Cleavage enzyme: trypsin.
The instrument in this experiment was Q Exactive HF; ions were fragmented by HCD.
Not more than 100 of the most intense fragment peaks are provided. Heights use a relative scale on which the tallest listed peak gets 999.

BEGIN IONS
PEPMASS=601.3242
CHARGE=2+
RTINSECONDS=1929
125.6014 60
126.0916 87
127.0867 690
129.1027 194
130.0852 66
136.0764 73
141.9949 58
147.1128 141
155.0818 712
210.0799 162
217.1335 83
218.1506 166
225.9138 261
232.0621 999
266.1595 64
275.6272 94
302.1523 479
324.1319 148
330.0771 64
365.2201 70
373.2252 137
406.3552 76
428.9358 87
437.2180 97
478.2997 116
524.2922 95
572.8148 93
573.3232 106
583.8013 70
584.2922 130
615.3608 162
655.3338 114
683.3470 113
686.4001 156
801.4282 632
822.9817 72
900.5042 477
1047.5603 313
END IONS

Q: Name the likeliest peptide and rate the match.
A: GPFVDAHLFAK, 99%

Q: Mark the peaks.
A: [(155.0818, "b2"), (127.0867, "a2"), (801.4282, "y7"), (302.1523, "b3"), (900.5042, "y8"), (1047.5603, "y9"), (129.1027, "y1-H2O"), (218.1506, "y2"), (615.3608, "y5"), (686.4001, "y6"), (324.1319, "DAH internal"), (147.1128, "y1"), (478.2997, "y4"), (437.2180, "DAHL internal"), (524.2922, "y9++"), (572.8148, "y10++"), (365.2201, "y3"), (130.0852, "y1-NH3")]

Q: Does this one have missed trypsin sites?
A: No site was missed.